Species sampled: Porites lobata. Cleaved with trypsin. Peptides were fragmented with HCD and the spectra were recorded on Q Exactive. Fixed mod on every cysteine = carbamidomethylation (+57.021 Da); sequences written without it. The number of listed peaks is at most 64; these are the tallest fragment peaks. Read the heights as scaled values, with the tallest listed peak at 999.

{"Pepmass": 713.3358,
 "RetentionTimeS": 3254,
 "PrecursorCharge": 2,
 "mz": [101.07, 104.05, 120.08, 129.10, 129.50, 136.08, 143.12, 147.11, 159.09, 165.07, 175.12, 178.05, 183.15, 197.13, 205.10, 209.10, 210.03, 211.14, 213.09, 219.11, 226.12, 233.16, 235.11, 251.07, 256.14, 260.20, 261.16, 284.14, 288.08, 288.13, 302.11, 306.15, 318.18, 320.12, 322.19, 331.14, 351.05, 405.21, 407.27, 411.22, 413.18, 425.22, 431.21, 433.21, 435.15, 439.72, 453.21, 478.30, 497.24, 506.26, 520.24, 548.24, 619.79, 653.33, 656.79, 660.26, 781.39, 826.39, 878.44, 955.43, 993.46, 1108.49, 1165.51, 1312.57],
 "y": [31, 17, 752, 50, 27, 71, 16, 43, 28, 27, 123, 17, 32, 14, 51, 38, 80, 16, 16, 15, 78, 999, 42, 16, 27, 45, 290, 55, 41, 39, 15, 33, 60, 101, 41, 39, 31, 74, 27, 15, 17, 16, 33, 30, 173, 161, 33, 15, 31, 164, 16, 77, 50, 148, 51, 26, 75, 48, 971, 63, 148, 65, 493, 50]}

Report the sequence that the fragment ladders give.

Precursor m/z 713.3358 at 2+ works out to 1424.657 Da neutral mass.

Take water plus a proton (19.018) as the start and read the y series from the C-terminus:
y1 175.12: +156.10 = R
y3 405.21: +230.09 = a gap, perhaps E + T, or M + V
y4 506.26: +101.05 = T
y5 653.33: +147.07 = F
y6 781.39: +128.06 = Q
y7 878.44: +97.05 = P
y8 993.46: +115.02 = D
y9 1108.49: +115.03 = D
y10 1165.51: +57.02 = G
y11 1312.57: +147.06 = F
Subtract the last y ion from the whole peptide (MH+): 113.09 = L/I

With a proton (1.007) as the starting point, the b ladder from the N-terminus reads:
b2 261.16: +260.15 = a gap, perhaps F + L/I
b3 318.18: +57.02 = G
b4 433.21: +115.03 = D
b5 548.24: +115.03 = D

These singly charged ions give only part of the sequence: LFGDDPQFT<230.09>R. L stands for leucine or isoleucine, which have the same mass.

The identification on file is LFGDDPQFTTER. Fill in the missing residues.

TE accounts for the 230.09 gap (calc. 230.090).
Whole peptide: calculated 1424.657 Da, measured 1424.657.

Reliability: 0.99
Fragment annotation: 101.07 imm(Q), 120.08 imm(F), 175.12 y(1), 205.10 int FG, 213.09 int DP, 226.12 int PQ, 233.16 a(2), 261.16 b(2), 288.08 int GDD, 318.18 b(3), 320.12 int FGD, 405.21 y(3), 431.21 y(7)-NH3 2+, 433.21 b(4), 435.15 int FGDD, 439.72 y(7) 2+, 497.24 y(8) 2+, 506.26 y(4), 520.24 a(5), 548.24 b(5), 653.33 y(5), 656.79 y(11) 2+, 781.39 y(6), 878.44 y(7), 993.46 y(8), 1108.49 y(9), 1165.51 y(10), 1312.57 y(11)